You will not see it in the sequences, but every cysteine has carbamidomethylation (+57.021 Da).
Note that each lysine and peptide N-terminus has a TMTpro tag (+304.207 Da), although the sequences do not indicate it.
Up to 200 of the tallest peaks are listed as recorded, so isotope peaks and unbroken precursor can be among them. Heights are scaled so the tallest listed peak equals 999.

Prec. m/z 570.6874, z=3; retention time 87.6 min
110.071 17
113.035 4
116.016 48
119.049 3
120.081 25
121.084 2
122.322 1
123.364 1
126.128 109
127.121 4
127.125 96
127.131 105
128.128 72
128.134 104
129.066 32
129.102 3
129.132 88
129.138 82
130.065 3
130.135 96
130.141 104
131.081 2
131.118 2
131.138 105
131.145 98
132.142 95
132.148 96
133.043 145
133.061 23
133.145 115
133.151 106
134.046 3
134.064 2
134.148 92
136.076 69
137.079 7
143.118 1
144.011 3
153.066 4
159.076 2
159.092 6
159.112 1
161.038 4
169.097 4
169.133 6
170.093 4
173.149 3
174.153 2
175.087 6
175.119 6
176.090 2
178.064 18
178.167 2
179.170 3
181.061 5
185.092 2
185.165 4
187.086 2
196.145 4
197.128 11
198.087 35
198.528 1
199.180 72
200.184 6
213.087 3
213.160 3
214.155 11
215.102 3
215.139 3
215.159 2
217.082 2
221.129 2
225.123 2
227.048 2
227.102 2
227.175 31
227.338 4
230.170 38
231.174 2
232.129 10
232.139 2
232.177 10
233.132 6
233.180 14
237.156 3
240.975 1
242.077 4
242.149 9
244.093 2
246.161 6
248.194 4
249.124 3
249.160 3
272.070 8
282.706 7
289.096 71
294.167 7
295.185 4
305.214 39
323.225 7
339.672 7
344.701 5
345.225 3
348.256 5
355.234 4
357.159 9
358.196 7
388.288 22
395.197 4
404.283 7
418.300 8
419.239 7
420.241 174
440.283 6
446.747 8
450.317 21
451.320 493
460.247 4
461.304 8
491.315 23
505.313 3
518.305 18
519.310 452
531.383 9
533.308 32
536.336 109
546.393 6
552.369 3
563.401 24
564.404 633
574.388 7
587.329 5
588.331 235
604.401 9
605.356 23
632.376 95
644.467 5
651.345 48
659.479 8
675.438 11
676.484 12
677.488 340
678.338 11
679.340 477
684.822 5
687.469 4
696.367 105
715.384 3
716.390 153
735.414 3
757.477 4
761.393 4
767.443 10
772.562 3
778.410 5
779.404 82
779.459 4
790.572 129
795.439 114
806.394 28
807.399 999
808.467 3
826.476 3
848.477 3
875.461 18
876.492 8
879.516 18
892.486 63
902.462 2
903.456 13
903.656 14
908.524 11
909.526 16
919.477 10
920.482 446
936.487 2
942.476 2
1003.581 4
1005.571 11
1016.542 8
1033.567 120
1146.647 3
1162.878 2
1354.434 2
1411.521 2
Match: DVCQLLILK
How sure: confident
Modifications: only the fixed ones; Calculated mass: 1709.0407 Da; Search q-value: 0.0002; From protein: Growth factor receptor-bound protein 14 (Grb14, O88900); Residues: 130-138; Species: Rattus norvegicus; Order taken from the database: none
Labelled peaks: 126.13 [reporter ion]; 127.12 [reporter ion]; 127.13 [reporter ion]; 127.13 [reporter ion]; 128.13 [reporter ion]; 128.13 [reporter ion]; 129.13 [reporter ion]; 129.14 [reporter ion]; 130.14 [reporter ion]; 130.14 [reporter ion]; 131.14 [reporter ion]; 131.15 [reporter ion]; 132.14 [reporter ion]; 132.15 [reporter ion]; 133.04 [immonium C(cam)]; 133.15 [reporter ion]; 133.15 [reporter ion]; 134.15 [reporter ion]; 199.18 [LL-CO internal]; 200.18 [LL-CO internal iso1]; 214.16 [QL-CO internal]; 215.16 [QL-CO internal iso1]; 227.18 [LL internal]; 242.15 [QL internal]; 282.71 [y2++]; 289.10 [CQ internal]; 305.21 [intact tag]; 355.23 [QLL internal]; 420.24 [b1+]; 451.32 [y1+]; 491.32 [a2+]; 519.31 [b2+]; 546.39 [y2-H2O+]; 564.40 [y2+]; 651.35 [a3+]; 659.48 [y3-H2O+]; 677.49 [y3+]; 679.34 [b3+]; 772.56 [y4-H2O+]; 779.40 [a4+]; 790.57 [y4+]; 807.40 [b4+]; 892.49 [a5+]; 903.46 [b5-NH3+]; 903.66 [y5+]; 920.48 [b5+]; 1005.57 [a6+]; 1016.54 [b6-NH3+]; 1033.57 [b6+]; 1146.65 [b7+]

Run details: Sample species: Rattus norvegicus. Peptides were generated by digestion with trypsin. The mass spectrometer used for acquisition was Q Exactive HF.